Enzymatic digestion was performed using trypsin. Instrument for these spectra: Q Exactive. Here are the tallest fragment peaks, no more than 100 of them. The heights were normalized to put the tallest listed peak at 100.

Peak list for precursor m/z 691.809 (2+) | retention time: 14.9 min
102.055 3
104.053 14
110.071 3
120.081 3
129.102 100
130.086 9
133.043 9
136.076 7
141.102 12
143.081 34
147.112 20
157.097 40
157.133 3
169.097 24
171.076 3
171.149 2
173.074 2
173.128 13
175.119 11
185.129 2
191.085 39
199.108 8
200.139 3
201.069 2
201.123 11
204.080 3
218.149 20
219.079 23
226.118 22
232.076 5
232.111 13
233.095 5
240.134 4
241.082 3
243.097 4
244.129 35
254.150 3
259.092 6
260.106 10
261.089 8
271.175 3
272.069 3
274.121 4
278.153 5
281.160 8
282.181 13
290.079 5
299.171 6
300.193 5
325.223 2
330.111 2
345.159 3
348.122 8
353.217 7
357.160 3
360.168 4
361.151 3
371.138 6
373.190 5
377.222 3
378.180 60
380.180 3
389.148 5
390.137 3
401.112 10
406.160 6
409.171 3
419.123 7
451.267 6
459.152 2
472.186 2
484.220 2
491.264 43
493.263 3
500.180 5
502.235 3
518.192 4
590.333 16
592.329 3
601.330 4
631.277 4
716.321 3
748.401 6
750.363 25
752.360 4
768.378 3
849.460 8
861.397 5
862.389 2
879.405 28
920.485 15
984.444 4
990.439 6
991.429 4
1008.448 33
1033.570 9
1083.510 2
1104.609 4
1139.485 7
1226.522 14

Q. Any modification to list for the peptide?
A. Yes - carbamidomethylation on C7 and carbamidomethylation on C10.

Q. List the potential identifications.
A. GVSMEEC[Carbamidomethyl]VLC[Carbamidomethyl]AK [99%]

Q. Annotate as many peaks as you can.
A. 102.06 [E immonium], 104.05 [M immonium], 129.10 [a_2], 130.09 [y_1-NH3], 133.04 [C(cam) immonium], 147.11 [y_1], 157.10 [b_2], 191.09 [int(SM-CO)], 200.14 [y_2-H2O], 201.07 [int(SM-H2O)], 201.12 [y_2-NH3], 204.08 [int(C[Carbamidomethyl]A-CO)], 218.15 [y_2], 219.08 [int(SM)], 226.12 [b_3-H2O], 232.08 [int(C[Carbamidomethyl]A)], 232.11 [int(C[Carbamidomethyl]V-CO)], 233.10 [int(ME-CO)], 241.08 [int(EE-H2O)], 244.13 [b_3], 259.09 [int(EE)], 260.11 [int(C[Carbamidomethyl]V)], 261.09 [int(ME)], 272.07 [int(EC[Carbamidomethyl]-H2O)], 274.12 [int(LC[Carbamidomethyl])], 290.08 [int(EC[Carbamidomethyl])], 330.11 [int(SME-H2O)], 345.16 [int(LC[Carbamidomethyl]A)], 348.12 [int(SME)], 357.16 [b_4-H2O], 360.17 [y_3-H2O], 361.15 [y_3-NH3], 371.14 [int(EC[Carbamidomethyl]V-H2O)], 373.19 [int(C[Carbamidomethyl]VL)], 378.18 [y_3], 389.15 [int(EC[Carbamidomethyl]V)], 401.11 [int(EEC[Carbamidomethyl]-H2O)], 419.12 [int(EEC[Carbamidomethyl])], 491.26 [y_4], 502.24 [int(EC[Carbamidomethyl]VL)], 518.19 [int(EEC[Carbamidomethyl]V)], 590.33 [y_5], 750.36 [y_6], 861.40 [y_7-H2O], 879.41 [y_7], 990.44 [y_8-H2O], 991.43 [y_8-NH3], 1008.45 [y_8], 1139.49 [y_9], 1226.52 [y_10]

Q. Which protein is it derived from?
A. Formimidoyltransferase-cyclodeaminase (Ftcd, Q91XD4), residues 98 to 109.

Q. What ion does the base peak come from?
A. The peak at m/z 129.102 comes from a_2, that is, the first 2 residues (GV), charge 1+, minus CO.

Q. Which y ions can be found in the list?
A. y1, y2, y3, y4, y5, y6, y7, y8, y9 and y10.